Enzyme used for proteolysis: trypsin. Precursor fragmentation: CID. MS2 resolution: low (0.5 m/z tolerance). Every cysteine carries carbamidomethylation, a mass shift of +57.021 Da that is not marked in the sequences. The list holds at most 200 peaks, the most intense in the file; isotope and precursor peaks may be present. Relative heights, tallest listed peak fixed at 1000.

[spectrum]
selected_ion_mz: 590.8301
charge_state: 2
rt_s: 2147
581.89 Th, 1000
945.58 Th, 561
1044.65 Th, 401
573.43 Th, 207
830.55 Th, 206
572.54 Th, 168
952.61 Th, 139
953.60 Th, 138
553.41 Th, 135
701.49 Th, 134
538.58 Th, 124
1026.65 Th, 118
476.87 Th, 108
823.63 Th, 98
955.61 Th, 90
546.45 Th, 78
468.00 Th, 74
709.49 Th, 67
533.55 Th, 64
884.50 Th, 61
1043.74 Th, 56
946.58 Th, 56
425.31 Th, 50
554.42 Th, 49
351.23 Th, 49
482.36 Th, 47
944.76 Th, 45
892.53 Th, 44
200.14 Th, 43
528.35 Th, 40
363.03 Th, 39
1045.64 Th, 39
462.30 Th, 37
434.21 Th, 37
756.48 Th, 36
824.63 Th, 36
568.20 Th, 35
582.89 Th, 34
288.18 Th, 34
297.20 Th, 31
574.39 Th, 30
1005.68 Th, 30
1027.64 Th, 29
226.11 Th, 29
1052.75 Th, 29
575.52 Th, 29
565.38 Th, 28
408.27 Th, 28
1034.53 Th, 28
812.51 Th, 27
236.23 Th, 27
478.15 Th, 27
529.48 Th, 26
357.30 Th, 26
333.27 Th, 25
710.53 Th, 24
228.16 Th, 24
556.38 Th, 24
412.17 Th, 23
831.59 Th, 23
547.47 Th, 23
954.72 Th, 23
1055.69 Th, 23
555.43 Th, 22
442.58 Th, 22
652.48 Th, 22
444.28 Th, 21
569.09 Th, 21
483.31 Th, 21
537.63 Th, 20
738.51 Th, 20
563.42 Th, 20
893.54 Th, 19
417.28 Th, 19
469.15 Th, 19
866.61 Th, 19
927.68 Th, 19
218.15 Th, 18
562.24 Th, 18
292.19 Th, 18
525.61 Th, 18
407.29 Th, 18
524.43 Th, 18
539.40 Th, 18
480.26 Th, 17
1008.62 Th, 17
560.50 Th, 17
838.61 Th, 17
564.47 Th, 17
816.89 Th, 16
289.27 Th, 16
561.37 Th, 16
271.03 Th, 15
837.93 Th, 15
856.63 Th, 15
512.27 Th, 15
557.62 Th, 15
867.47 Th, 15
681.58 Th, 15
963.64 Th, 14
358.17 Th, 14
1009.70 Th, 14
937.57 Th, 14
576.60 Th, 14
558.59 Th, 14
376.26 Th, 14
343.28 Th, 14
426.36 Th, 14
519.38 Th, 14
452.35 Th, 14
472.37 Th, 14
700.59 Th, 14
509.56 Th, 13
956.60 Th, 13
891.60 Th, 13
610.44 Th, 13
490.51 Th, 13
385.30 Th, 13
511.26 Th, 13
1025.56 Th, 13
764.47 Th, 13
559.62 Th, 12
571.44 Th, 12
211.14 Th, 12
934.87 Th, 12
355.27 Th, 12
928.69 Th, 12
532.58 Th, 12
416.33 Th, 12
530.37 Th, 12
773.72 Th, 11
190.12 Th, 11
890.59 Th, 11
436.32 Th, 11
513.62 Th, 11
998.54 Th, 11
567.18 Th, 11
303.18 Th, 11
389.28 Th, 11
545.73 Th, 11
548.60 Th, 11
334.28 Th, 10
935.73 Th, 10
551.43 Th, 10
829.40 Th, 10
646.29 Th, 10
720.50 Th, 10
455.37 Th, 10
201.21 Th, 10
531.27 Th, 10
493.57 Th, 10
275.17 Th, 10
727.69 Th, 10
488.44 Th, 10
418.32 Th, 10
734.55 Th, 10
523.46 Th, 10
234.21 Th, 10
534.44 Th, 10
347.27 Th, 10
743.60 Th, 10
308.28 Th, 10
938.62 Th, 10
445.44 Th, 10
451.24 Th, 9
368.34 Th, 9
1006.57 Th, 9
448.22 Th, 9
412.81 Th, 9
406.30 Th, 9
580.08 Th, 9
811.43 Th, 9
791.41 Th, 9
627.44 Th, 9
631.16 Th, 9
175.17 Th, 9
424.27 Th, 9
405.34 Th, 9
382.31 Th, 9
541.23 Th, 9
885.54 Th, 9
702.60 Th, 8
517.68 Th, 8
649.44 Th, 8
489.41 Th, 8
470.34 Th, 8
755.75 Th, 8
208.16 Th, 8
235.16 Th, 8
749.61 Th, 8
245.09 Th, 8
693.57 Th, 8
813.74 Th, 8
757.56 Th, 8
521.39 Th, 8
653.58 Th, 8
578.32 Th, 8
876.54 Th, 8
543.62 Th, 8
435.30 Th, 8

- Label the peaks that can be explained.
  prec-H2O++: 581.89
y8: 945.58
y9: 1044.65
y7: 830.55
y6: 701.49
b9: 1026.65
b8: 955.61
b7: 884.50
y8 13C: 946.58
y4: 425.31
y9 13C: 1045.64
b4-H2O: 462.30
b6: 756.48
y3: 297.20
a5: 565.38
y4-NH3: 408.27
y7-H2O: 812.51
b2: 236.23
b3-H2O: 333.27
y7 13C: 831.59
b6-H2O: 738.51
y4 13C: 426.36
b8 13C: 956.60
b7 13C: 885.54
y6 13C: 702.60
b6 13C: 757.56

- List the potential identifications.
  * K(+8.01)VDELYQAAK(+8.01) | almost certain, 99%

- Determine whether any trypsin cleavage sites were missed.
  No missed sites.